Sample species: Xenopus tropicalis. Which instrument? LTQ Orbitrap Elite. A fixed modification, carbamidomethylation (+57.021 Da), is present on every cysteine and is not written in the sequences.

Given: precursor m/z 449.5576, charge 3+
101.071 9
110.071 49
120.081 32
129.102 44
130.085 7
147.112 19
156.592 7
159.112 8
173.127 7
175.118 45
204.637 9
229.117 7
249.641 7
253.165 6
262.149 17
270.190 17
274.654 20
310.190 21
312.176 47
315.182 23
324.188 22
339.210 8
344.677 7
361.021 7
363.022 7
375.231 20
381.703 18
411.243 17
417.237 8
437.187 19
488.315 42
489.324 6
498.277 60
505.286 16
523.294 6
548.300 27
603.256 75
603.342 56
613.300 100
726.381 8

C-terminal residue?
Residue: arginine (R).

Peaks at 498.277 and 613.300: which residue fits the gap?
The residue mass of aspartate (D) is 115.027, which matches the gap of 115.023.

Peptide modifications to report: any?
Yes, list phosphorylation on S3.

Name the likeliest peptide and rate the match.
LRS(ph)PSIDSVHR, probability 95%

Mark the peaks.
immonium H 110.07, y2^2+ 156.59, y1 175.12, ID internal 229.12, y4^2+ 249.64, b2-17 253.17, b5-98^2+ 262.15, b2 270.19, y2 312.18, b3-98 339.21, y3 411.24, b3 437.19, y4 498.28, b5-98 523.29, b5-18 603.26, y5 613.30, y6 726.38

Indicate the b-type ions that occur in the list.
b2 and b3.